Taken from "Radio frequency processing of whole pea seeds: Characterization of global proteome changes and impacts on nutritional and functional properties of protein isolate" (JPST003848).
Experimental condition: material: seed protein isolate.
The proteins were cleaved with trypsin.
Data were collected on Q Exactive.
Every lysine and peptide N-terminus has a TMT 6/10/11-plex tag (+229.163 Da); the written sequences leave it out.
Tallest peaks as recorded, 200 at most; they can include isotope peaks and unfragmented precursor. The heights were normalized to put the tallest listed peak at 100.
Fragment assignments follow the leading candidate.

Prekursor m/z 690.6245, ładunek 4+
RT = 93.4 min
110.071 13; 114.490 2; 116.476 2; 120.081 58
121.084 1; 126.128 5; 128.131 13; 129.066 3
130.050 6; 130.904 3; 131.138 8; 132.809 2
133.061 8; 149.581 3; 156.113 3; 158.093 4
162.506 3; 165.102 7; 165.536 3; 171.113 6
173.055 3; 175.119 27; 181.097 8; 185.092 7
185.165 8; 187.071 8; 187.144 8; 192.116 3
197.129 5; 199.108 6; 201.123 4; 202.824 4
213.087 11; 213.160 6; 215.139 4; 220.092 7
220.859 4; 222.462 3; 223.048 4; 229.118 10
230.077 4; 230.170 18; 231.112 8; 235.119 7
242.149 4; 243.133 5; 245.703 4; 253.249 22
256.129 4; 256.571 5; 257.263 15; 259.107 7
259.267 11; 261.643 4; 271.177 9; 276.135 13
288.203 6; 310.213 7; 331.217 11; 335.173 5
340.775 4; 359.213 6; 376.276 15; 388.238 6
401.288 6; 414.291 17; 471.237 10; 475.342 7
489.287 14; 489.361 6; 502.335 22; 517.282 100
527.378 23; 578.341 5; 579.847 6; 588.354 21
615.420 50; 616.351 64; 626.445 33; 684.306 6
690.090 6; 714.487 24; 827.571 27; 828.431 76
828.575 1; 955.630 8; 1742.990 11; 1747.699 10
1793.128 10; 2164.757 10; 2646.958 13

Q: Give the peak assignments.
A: y1+ at 175.119; y2+ at 288.203; y3+ at 401.288; y4+ at 502.335; y5+ at 615.420; y6+ at 714.487; y7+ at 827.571; y7++ at 414.291; y8+ at 955.630; b1+ at 331.217; b2+ at 388.238; b3+ at 517.282; b4+ at 616.351; b6+ at 828.431; y1-NH3+ at 158.093; y2-NH3+ at 271.177; a3+ at 489.287; a4+ at 588.354; int PT-CO at 171.113; int PT-H2O at 181.097; int PD-CO at 185.092; int LV-CO at 185.165; int GE at 187.071; int LT-CO at 187.144; int VP at 197.129; int PT at 199.108; int EV-CO at 201.123; int PD at 213.087; int LV at 213.160; int LT at 215.139; int EV at 229.118; int DN at 230.077; int QL at 242.149; int FQ at 276.135; imm. F at 120.081; intact tag at 230.170; tag reporter at 126.128; tag reporter at 128.131; tag reporter at 131.138; imm. F iso1 at 121.084; y7+ iso1 at 828.575

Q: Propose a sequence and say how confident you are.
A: TGEVPDPTTTDNAEFQLVLTIIR
ID confidence: confident

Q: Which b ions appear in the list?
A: b1, b2, b3, b4 and b6.